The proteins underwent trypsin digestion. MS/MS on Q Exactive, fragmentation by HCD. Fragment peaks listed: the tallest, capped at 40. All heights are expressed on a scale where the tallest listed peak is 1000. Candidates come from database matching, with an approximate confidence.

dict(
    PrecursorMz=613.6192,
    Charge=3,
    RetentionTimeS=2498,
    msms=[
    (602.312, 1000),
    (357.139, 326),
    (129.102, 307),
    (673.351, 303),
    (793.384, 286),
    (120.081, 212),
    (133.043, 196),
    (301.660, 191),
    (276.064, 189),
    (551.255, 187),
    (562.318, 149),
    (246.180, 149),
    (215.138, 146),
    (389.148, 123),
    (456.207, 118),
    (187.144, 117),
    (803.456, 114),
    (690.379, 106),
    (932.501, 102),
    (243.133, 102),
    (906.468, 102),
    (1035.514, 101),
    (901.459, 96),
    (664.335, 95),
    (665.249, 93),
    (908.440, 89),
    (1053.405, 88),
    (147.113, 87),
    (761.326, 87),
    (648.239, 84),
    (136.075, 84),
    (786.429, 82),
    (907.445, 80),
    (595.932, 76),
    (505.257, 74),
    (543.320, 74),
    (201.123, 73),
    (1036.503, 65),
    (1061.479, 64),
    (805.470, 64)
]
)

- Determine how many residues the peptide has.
  Length: 17 residues.

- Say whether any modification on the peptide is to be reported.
  Yes: carbamidomethylation on C3 and carbamidomethylation on C8.

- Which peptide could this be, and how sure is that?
  #1 GVC(cam)SNFLC(cam)DLAPGSDVK (confident)

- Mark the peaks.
  y6 at 602.31, int. PGSD at 357.14, a2 at 129.10, y7 at 673.35, Imm-F at 120.08, Imm-C(cam) at 133.04, y6++ at 301.66, int. C(cam)D at 276.06, y2 at 246.18, int. LC(cam)D at 389.15, int. PGSDV at 456.21, y9 at 901.46, b9 at 1053.41, y1 at 147.11, b7-NH3 at 761.33, b6-NH3 at 648.24, y8 at 786.43, y5 at 505.26, y10 at 1061.48

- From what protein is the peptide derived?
  Ferredoxin--NADP reductase, leaf isozyme 2, chloroplastic (LFNR2, Q8W493), residues 185 to 201 (other genes whose proteins hold it: 2).